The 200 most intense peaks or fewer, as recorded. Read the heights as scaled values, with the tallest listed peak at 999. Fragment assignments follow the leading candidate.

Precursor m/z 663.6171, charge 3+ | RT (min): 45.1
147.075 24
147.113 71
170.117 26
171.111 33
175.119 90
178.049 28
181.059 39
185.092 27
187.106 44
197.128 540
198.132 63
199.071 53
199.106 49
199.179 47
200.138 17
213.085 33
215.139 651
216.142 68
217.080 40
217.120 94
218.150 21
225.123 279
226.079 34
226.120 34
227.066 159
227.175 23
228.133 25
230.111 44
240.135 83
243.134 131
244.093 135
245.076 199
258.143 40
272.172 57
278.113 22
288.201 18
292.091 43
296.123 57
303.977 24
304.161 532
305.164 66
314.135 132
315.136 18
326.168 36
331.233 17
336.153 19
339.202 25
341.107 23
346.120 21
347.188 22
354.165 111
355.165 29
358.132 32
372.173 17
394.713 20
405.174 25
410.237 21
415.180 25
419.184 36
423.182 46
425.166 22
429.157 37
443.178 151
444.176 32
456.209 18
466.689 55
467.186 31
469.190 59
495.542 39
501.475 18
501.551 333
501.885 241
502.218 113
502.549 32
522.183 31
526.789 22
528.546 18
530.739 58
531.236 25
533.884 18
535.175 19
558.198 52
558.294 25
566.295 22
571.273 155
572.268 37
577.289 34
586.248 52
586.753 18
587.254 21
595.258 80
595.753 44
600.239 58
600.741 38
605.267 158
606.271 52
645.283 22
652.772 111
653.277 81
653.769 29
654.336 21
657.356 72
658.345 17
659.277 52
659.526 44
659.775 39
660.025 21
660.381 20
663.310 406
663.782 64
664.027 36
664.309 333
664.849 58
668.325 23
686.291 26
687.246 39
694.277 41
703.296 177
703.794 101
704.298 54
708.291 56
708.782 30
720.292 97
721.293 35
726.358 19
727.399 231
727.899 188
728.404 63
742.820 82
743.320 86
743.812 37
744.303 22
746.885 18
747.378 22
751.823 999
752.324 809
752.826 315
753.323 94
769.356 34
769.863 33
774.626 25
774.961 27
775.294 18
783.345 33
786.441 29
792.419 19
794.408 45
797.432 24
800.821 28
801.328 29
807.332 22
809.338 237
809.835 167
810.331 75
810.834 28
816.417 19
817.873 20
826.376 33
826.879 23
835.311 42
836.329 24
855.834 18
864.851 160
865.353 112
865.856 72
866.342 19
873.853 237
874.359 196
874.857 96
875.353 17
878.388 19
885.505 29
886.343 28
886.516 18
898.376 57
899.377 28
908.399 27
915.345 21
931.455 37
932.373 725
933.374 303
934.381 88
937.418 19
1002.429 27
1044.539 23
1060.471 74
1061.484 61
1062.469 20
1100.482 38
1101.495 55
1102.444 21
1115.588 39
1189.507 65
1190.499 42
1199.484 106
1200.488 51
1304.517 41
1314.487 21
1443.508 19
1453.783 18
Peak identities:
| m/z | ion |
|---|---|
| 175.119 | y1 |
| 304.161 | y2 |
| 419.184 | y3 |
| 605.267 | y4 |
| 720.292 | y5 |
| 835.311 | y6 |
| 932.373 | y7 |
| 466.689 | y7++ |
| 1060.471 | y8 |
| 530.739 | y8++ |
| 1189.507 | y9 |
| 595.258 | y9++ |
| 652.772 | y10++ |
| 703.296 | y11++ |
| 751.823 | y12++ |
| 809.338 | y13++ |
| 873.853 | y14++ |
| 243.134 | b2 |
| 372.173 | b3 |
| 587.254 | y4-H2O |
| 915.345 | y7-NH3 |
| 586.248 | y9-H2O++ |
| 742.820 | y12-H2O++ |
| 800.821 | y13-NH3++ |
| 864.851 | y14-H2O++ |
| 225.123 | b2-H2O |
| 354.165 | b3-H2O |
| 469.190 | b4-H2O |
| 215.139 | a2 |
| 171.111 | internal PT-CO |
| 185.092 | internal DP-CO |
| 199.071 | internal TD-H2O |
| 199.106 | internal PT |
| 213.085 | internal DP |
| 217.080 | internal TD |
| 227.066 | internal ED-H2O |
| 240.135 | internal EK-H2O |
| 245.076 | internal ED |
| 258.143 | internal EK |
| 296.123 | internal DPT-H2O |
| 314.135 | internal DPT |
| 443.178 | internal EDPT |
| 456.209 | internal KPDD |
| 571.273 | internal PTDEK |
| 668.325 | internal PTDEKP |
| 216.142 | a2 M+1 |
| 305.164 | y2 M+1 |
| 315.136 | internal DPT M+1 |
| 355.165 | b3-H2O M+1 |
| 467.186 | y7++ M+1 |
| 531.236 | y8++ M+1 |
| 586.753 | y9-H2O++ M+1 |
| 606.271 | y4 M+1 |
| 653.277 | y10++ M+1 |
| 703.794 | y11++ M+1 |
| 704.298 | y11++ M+2 |
| 721.293 | y5 M+1 |
| 743.320 | y12-H2O++ M+1 |
| 752.324 | y12++ M+1 |
| 752.826 | y12++ M+2 |
| 753.323 | y12++ M+3 |
| 801.328 | y13-NH3++ M+1 |
| 809.835 | y13++ M+1 |
| 810.331 | y13++ M+2 |
| 810.834 | y13++ M+3 |
| 865.353 | y14-H2O++ M+1 |
| 865.856 | y14-H2O++ M+2 |
| 874.359 | y14++ M+1 |
| 874.857 | y14++ M+2 |
| 875.353 | y14++ M+3 |
| 933.374 | y7 M+1 |
| 934.381 | y7 M+2 |
Call: EIEDPTDEKPDDWDER, probability 0.99
Mods: none | Molecular formula: C83H121N21O36 | Monoisotopic mass: 1987.8283 Da | Error: +0.6 ppm | Bonds covered: 14 of 15 | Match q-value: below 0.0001

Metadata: The sample was prepared from Bos taurus. The sample: material: testes parenchyma. Digestion enzyme: trypsin. Fragmentation: HCD; instrument: Q Exactive.